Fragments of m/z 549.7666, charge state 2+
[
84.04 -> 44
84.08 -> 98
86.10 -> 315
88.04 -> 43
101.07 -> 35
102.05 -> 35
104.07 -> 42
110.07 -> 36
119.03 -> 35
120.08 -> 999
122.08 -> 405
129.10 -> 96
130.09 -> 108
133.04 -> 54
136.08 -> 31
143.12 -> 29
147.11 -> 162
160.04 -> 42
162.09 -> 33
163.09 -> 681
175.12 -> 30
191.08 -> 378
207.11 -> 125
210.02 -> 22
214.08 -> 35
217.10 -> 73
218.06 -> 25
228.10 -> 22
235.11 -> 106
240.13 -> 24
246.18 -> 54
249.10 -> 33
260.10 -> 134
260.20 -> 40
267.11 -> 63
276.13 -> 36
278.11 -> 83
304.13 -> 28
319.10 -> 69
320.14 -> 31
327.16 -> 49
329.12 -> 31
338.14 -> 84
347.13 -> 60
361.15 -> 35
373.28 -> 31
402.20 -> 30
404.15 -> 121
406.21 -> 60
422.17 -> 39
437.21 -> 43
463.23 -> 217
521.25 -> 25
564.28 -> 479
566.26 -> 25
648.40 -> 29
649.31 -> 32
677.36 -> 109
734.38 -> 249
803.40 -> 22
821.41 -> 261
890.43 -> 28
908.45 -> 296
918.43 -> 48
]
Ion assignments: y1 +K = 147.11 | y2 +V = 246.18 | y3 +C(+57.02) = 406.21 | y4 +G = 463.23 | y5 +T = 564.28 | y6 +I = 677.36 | y7 +G = 734.38 | y8 +S = 821.41 | y9 +S = 908.45 | b1 +(+43.01)-F = 191.08 | b2 +S = 278.11 | y1-H2O = 129.10 | y1-NH3 = 130.09 | y8-H2O = 803.40 | y8-H2O++ = 402.20 | y9-H2O = 890.43 | b2-H2O = 260.10 | b3-H2O = 347.13 | b4-H2O = 404.15 | a1 = 163.09 | internal GC(+57.02) = 218.06 | internal TGC(+57.02) = 319.10 | imm. K-NH3 = 84.08 | imm. L/I = 86.10 | imm. F = 120.08 | imm. C(cam) = 133.04
ID: (+43.01)-FSSGITGC(+57.02)VK (confidence 90%)
Mods: carbamylation on the N-terminus and carbamidomethylation on C8; Formula: C46H75N13O16S; Calculated monoisotopic mass: 1097.5175 Da; Mass error: +1.0 ppm; Protein match: Basement membrane-specific heparan sulfate proteoglycan core protein (HSPG2, P98160); Taxon: Homo sapiens; Order taken from the database: none

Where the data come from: Species sampled: Homo sapiens. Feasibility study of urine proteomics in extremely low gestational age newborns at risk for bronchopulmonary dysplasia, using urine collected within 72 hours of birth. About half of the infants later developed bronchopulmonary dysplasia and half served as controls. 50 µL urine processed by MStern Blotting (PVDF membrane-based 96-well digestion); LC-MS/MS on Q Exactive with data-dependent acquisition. Sample details: material: urine; time: within 72 hours of birth; extract: MStern Blotting tryptic digest. The peptides result from digestion with trypsin. Acquisition: HCD on Q Exactive.